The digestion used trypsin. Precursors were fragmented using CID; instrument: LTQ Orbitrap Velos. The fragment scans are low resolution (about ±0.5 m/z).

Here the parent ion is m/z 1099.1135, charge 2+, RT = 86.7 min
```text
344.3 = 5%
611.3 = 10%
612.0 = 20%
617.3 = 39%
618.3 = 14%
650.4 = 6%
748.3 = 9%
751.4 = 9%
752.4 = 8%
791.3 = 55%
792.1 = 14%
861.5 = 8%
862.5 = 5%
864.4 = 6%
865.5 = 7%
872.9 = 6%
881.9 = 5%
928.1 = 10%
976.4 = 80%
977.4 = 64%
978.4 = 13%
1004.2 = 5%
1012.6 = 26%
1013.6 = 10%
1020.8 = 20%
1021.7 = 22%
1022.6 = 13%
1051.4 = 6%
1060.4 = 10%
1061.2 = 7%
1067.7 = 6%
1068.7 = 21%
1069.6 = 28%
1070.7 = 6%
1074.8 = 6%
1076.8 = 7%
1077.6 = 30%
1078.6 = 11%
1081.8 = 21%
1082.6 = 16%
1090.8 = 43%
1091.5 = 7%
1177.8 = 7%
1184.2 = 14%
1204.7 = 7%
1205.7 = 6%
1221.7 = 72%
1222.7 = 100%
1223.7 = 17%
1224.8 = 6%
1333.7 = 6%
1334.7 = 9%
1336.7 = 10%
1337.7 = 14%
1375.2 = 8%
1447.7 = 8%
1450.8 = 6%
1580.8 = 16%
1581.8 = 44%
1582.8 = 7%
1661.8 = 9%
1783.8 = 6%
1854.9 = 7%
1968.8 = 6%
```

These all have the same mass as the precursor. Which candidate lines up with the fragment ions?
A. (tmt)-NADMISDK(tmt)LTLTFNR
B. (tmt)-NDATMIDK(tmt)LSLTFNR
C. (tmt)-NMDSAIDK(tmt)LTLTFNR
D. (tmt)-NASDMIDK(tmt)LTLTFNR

D, i.e. (tmt)-NASDMIDK(tmt)LTLTFNR. Per candidate, the matched b and y ions number 11 for A, 3 for B, 13 for C and 15 for D.

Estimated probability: 99%
Identified fragments:
  344.3 b(1)
  611.3 y(8) 2+
  617.3 b(4)
  618.3 b(4) isotope
  650.4 y(5)
  748.3 b(5)
  751.4 y(6)
  791.3 y(11) 2+
  861.5 b(6)
  862.5 b(6) isotope
  864.4 y(7)
  976.4 b(7)
  977.4 b(7) isotope
  1204.7 y(8)-NH3
  1205.7 y(8)-NH3 isotope
  1221.7 y(8)
  1333.7 b(8)
  1336.7 y(9)
  1580.8 y(11)